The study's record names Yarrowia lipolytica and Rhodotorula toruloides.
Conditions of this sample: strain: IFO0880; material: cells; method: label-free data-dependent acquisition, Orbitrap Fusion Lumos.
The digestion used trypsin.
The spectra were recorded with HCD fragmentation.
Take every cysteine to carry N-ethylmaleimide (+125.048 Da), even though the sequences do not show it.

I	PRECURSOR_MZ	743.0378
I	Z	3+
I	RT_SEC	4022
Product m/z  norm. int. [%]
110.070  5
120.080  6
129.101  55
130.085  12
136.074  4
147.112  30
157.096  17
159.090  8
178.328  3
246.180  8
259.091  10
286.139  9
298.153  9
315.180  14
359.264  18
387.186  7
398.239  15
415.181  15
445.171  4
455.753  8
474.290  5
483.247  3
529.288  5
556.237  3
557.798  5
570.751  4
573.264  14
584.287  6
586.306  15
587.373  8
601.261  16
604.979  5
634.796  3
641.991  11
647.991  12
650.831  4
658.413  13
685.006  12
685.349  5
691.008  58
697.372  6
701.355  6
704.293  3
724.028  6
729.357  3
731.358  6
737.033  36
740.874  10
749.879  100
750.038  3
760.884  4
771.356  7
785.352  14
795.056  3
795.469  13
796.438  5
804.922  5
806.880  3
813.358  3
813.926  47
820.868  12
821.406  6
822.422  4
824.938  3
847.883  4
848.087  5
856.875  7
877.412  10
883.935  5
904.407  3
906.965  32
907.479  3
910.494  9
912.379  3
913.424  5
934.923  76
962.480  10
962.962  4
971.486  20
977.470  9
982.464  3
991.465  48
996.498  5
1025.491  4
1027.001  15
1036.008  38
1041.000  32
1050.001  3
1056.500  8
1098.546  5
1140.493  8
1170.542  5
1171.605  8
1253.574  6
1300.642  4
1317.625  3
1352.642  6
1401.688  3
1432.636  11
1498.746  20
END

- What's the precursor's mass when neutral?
  2226.092 Da, the result of (m/z minus 1.00728) times 3.

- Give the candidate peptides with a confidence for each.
  GVEEWKPTEGGFN(+0.98)HAIDLVK
Confidence in the match: confident

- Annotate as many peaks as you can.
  [(147.11, "y1"), (246.18, "y2"), (359.26, "y3"), (474.29, "y4"), (587.37, "y5"), (658.41, "y6"), (795.47, "y7"), (398.24, "y7^2"), (910.49, "y8"), (455.75, "y8^2"), (529.29, "y9^2"), (557.80, "y10^2"), (1171.61, "y11"), (586.31, "y11^2"), (1300.64, "y12"), (650.83, "y12^2"), (1401.69, "y13"), (701.36, "y13^2"), (1498.75, "y14"), (749.88, "y14^2"), (813.93, "y15^2"), (906.97, "y16^2"), (971.49, "y17^2"), (647.99, "y17^3"), (1036.01, "y18^2"), (691.01, "y18^3"), (724.03, "y19^3"), (157.10, "b2"), (286.14, "b3"), (415.18, "b4"), (601.26, "b5"), (729.36, "b6"), (1056.50, "b9"), (1170.54, "b11"), (1432.64, "b13"), (785.35, "b14^2"), (820.87, "b15^2"), (877.41, "b16^2"), (934.92, "b17^2"), (991.47, "b18^2"), (1041.00, "b19^2"), (130.09, "y1-NH3"), (740.87, "y14-H2O^2"), (804.92, "y15-H2O^2"), (962.48, "y17-H2O^2"), (962.96, "y17-NH3^2"), (1027.00, "y18-H2O^2"), (982.46, "b18-H2O^2"), (129.10, "a2"), (387.19, "a4"), (573.26, "a5"), (737.03, "p-H2O^3"), (259.09, "internal EE"), (315.18, "internal WK"), (445.17, "internal EEW"), (110.07, "Imm-H"), (120.08, "Imm-F"), (159.09, "Imm-W")]